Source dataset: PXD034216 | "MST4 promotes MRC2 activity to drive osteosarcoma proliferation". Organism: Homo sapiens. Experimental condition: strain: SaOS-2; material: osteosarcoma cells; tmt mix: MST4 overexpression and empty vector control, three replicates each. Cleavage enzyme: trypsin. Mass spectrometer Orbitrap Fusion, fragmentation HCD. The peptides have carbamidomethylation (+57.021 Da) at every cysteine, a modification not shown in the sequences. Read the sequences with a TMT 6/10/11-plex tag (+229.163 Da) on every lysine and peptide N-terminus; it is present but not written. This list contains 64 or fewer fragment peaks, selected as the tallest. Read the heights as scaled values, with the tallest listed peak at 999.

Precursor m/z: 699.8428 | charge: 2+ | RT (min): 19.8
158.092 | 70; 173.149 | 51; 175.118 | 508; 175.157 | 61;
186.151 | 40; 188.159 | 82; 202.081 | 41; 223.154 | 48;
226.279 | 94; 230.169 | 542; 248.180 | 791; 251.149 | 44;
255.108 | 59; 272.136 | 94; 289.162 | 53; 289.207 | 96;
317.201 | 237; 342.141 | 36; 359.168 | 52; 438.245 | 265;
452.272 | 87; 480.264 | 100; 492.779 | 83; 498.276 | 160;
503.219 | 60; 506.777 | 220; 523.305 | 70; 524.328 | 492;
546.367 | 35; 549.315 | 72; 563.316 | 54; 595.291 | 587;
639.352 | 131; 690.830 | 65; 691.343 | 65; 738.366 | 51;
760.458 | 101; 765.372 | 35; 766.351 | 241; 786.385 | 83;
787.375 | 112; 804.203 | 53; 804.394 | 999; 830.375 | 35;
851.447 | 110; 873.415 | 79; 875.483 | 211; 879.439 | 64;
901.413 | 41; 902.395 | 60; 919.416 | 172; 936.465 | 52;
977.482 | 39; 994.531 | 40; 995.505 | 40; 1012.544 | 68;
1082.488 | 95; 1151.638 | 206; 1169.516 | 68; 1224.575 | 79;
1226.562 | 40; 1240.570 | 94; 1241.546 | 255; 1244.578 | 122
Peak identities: 175.118 is y1+ +R; 289.162 is y2+ +N; 804.394 is y9+; 919.416 is y10+ +N(deam); 1082.488 is y11+ +Y; 317.201 is b1+ +S; 480.264 is b2+ +Y; 595.291 is b3+ +N(deam); 766.351 is b6+ +GGG; 879.439 is b7+ +I; 936.465 is b8+ +G; 1224.575 is b11+ +SSN; 158.092 is y1-NH3+; 272.136 is y2-NH3+; 359.168 is y3-NH3+; 503.219 is y5-NH3+; 786.385 is y9-H2O+; 787.375 is y9-NH3+; 901.413 is y10-H2O+; 902.395 is y10-NH3+; 289.207 is a1+; 452.272 is a2+; 851.447 is a7+; 690.830 is prec-H2O++; 202.081 is int SN; 230.169 is cleaved tag
Candidate peptides:
1. SYN(deam)GGGIGSSNR (firm)
Mods: deamidation on N3; Elemental formula: C54[13C]4H92N17[15N]O22; Precursor mass error: -2.0 ppm; Matched intensity: 51%; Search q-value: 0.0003; Protein match: H(+)/Cl(-) exchange transporter 5 (CLCN5, P51795); Position in protein: 58-69; Protein's organism: Homo sapiens